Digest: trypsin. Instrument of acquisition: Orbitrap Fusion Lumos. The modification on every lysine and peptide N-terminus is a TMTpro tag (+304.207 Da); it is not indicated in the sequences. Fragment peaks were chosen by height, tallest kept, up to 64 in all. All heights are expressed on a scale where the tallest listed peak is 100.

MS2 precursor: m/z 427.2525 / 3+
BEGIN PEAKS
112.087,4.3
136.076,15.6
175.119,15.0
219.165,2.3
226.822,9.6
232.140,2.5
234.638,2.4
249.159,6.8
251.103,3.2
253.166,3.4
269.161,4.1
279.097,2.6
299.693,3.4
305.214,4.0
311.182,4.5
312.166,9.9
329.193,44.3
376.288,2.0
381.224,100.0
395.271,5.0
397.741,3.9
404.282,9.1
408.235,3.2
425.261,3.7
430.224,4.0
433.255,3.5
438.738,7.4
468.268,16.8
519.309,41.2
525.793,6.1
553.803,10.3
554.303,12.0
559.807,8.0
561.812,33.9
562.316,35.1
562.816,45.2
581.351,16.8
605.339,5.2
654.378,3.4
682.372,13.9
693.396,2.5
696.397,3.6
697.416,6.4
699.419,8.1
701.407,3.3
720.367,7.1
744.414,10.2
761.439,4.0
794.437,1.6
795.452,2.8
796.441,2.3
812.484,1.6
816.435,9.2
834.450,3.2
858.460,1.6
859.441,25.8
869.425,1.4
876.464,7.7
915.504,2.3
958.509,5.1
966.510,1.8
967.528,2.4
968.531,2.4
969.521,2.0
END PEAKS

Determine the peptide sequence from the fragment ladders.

Precursor m/z 427.2525, charge 3+, neutral mass 1278.736 Da.

Start at 19.018 (water plus a proton) and follow the y series from the C-terminus:
y1 175.119: +156.101 = R
y2 232.140: +57.021 = G
y3 329.193: +97.053 = P
y 761.439: +432.246 = a gap, not read here
y 876.464: +115.025 = D
Remaining mass between the last y ion and MH+: 403.28 = V with the terminal +304.21

b ions in order from the N-terminus, measured from a proton (1.007):
b1 404.282: +403.275 = V with the terminal +304.21
b2 519.309: +115.027 = D
b3 682.372: +163.063 = Y
b4 795.452: +113.080 = L/I

Across the two ladders, b 795.452 to the complement of y 329.193: 156.11 = R

The match is the peptide VDYLRPGR. Its calculated mass is 1278.737 Da. Note that the steps do not separate L from I.

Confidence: very high
Interpreted peaks: 175.119 -> y1, 232.140 -> y2, 329.193 -> y3, 299.693 -> y5^2+, 761.439 -> y6, 381.224 -> y6^2+, 876.464 -> y7, 438.738 -> y7^2+, 404.282 -> b1, 519.309 -> b2, 682.372 -> b3, 795.452 -> b4, 311.182 -> y3-H2O, 312.166 -> y3-NH3, 468.268 -> y4-NH3, 234.638 -> y4-NH3^2+, 581.351 -> y5-NH3, 744.414 -> y6-NH3, 858.460 -> y7-H2O, 859.441 -> y7-NH3, 430.224 -> y7-NH3^2+, 376.288 -> a1, 654.378 -> a3, 251.103 -> DY-CO internal, 279.097 -> DY internal, 433.255 -> YLR internal, 112.087 -> immonium R-NH3, 136.076 -> immonium Y, 305.214 -> whole tag